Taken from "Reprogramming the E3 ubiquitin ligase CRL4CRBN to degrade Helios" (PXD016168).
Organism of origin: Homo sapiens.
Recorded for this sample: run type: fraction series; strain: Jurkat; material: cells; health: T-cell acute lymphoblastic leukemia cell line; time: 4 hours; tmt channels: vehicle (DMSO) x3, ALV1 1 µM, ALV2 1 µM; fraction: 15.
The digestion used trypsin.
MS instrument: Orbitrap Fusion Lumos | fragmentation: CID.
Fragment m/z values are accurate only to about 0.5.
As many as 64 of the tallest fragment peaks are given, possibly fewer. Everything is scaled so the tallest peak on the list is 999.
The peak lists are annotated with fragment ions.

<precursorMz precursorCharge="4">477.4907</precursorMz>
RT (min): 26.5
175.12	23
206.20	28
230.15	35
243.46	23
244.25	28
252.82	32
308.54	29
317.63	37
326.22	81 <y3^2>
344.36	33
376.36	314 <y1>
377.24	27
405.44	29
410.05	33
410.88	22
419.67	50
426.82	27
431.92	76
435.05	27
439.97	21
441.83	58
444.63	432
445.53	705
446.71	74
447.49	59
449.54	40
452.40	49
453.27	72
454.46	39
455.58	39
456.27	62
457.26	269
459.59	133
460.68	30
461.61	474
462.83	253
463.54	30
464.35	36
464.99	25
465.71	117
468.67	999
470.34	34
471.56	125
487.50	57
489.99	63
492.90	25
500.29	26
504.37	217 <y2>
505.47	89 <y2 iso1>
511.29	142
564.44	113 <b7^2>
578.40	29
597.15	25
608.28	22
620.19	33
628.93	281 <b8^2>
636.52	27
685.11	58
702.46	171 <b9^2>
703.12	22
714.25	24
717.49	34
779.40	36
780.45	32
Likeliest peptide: [TMT6plex]-M[Oxidation]EELHNQEM[Oxidation]QK[TMT6plex]
Probability: 0.99
Modified residues: a TMT 6/10/11-plex tag on the N-terminus, oxidation on M1, oxidation on M9 and a TMT 6/10/11-plex tag on K11
Chemical formula: C73[13C]8H133N19[15N]2O27S2
Error: +0.3 ppm
Intensity explained: 19%
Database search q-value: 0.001
From protein: Splicing factor, proline- and glutamine-rich (SFPQ, P23246)
Residues: 549-559
Order taken from the database: M1-Q7